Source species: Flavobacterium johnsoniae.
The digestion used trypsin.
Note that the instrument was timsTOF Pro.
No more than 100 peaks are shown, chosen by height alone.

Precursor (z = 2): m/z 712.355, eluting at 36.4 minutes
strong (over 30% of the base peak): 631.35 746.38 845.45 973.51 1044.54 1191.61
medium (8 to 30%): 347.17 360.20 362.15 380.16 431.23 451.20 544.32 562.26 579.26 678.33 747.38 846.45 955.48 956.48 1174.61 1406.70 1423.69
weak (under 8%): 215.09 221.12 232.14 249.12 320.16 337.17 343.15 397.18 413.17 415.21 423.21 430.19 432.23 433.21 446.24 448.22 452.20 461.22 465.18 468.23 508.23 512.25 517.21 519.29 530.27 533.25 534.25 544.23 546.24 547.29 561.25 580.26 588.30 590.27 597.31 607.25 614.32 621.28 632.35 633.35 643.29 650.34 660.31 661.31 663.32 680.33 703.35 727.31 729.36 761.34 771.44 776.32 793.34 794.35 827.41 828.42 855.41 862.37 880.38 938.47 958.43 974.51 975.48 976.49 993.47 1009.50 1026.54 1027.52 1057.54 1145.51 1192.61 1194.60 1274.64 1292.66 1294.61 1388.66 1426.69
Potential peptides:
  MTFAQVDSIAQGR, almost certain
Mods: none
Monoisotopic mass: 1422.6925 Da
Bond coverage: 11 of 12
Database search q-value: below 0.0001
Order not fixed by the main ion series: G12-R13
Interpreted peaks: {"215.09": "b2-H2O", "232.14": "y2", "249.12": "TF internal", "320.16": "TFA internal", "347.17": "FAQ internal", "360.20": "y3", "362.15": "b3-H2O", "380.16": "b3", "423.21": "a4", "431.23": "y4", "432.23": "y4 13C", "446.24": "FAQV internal", "448.22": "TFAQ internal", "451.20": "b4", "452.20": "b4 13C", "544.32": "y5", "561.25": "b5-H2O", "579.26": "b5", "580.26": "b5 13C", "614.32": "y6-NH3", "631.35": "y6", "632.35": "y6 13C", "660.31": "b6-H2O", "678.33": "b6", "703.35": "p-H2O++", "729.36": "y7-NH3", "746.38": "y7", "747.38": "y7 13C", "776.32": "b7-NH3", "793.34": "b7", "794.35": "b7 13C", "845.45": "y8", "846.45": "y8 13C", "862.37": "b8-H2O", "880.38": "b8", "973.51": "y9", "974.51": "y9 13C", "993.47": "b9", "1026.54": "y10-H2O", "1027.52": "y10-NH3", "1044.54": "y10", "1191.61": "y11", "1192.61": "y11 13C", "1274.64": "y12-H2O", "1292.66": "y12", "1423.69": "p"}